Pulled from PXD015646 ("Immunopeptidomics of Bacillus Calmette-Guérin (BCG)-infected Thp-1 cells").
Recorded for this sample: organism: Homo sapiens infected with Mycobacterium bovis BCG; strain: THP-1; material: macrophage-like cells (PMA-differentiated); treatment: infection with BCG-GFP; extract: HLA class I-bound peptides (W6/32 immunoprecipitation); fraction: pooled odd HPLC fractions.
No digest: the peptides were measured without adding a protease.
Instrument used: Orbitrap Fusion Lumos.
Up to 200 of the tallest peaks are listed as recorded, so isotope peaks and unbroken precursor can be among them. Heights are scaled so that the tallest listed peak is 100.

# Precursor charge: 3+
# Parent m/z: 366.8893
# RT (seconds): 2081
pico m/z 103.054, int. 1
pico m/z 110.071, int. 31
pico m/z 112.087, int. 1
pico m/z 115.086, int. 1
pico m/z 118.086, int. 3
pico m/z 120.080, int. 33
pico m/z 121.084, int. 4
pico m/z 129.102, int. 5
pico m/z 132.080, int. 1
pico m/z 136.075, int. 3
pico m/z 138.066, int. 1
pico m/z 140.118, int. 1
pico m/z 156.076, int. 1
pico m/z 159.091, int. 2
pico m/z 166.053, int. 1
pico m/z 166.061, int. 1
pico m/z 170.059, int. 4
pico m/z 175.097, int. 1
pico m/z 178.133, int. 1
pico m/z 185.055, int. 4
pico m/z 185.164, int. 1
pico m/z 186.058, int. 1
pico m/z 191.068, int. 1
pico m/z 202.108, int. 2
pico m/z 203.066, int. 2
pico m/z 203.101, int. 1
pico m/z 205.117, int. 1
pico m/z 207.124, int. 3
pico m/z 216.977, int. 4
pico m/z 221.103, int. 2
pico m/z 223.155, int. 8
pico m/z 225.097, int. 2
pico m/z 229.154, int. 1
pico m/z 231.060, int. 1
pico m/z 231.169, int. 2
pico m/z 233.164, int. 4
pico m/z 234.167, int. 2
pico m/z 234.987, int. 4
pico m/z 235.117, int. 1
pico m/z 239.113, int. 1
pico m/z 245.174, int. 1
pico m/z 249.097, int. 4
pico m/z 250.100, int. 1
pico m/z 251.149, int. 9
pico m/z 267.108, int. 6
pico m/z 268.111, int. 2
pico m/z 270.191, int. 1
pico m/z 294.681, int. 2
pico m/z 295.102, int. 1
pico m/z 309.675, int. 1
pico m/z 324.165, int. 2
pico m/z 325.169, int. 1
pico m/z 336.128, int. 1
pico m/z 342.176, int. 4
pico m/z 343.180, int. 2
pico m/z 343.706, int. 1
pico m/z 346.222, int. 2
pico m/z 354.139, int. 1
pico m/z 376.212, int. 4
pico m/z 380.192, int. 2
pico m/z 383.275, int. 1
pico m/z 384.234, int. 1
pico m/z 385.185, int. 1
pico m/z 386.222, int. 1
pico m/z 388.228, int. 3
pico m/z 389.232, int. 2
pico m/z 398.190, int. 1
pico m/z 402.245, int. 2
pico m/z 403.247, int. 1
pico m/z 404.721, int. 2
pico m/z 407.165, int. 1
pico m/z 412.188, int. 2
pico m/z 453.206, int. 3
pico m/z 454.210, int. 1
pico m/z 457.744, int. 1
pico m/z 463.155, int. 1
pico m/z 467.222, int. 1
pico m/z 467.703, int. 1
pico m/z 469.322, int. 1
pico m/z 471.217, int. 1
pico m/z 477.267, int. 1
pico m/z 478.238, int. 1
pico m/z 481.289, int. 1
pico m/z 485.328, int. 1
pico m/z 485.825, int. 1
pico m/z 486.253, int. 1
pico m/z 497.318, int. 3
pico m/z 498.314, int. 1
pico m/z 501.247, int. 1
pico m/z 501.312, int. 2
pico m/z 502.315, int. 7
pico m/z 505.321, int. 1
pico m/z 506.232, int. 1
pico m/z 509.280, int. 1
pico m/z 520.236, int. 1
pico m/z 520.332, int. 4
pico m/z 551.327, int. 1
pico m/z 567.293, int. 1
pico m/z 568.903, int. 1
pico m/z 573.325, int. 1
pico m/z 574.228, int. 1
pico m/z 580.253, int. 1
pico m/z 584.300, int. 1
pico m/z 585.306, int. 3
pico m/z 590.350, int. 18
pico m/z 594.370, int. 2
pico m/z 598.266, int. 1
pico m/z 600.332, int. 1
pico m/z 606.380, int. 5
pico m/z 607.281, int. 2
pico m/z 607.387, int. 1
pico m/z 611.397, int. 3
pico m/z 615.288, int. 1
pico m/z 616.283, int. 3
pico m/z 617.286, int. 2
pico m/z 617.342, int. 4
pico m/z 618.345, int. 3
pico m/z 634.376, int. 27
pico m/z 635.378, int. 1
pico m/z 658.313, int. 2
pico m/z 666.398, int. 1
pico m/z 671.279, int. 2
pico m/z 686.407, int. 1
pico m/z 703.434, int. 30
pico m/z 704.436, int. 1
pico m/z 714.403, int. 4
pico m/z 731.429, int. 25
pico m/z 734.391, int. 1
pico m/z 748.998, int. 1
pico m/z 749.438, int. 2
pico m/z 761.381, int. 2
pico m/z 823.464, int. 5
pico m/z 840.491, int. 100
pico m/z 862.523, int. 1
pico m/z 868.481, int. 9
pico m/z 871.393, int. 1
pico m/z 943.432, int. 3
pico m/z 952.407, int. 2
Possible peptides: {"HLLRNPHLV": "99%"}
Theoretical neutral mass: 1097.6458 Da
Error: +0.2 ppm
Share of listed intensity explained: 52%
Cleavages seen: 6 of 8
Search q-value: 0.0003
Neutral mass: 1097.646 Da
Stretches of unproven order: H1-L2, L3-R4
Fragment assignments: y1 (118.09) | y2 (231.17) | b2 (251.15) | b4 (520.33) | b5 (634.38) | b6 (731.43) | b7 (868.48) | b3-H2O (346.22) | b6-NH3 (714.40) | a2 (223.16) | a5 (606.38) | a6 (703.43) | a7 (840.49) | LLR internal (383.28) | LRN internal (384.23) | LRNP internal (481.29) | LLRN internal (497.32) | Imm-H (110.07) | Imm-R-NH3 (112.09) | a5 13C (607.39) | b5 13C (635.38) | a6 13C (704.44)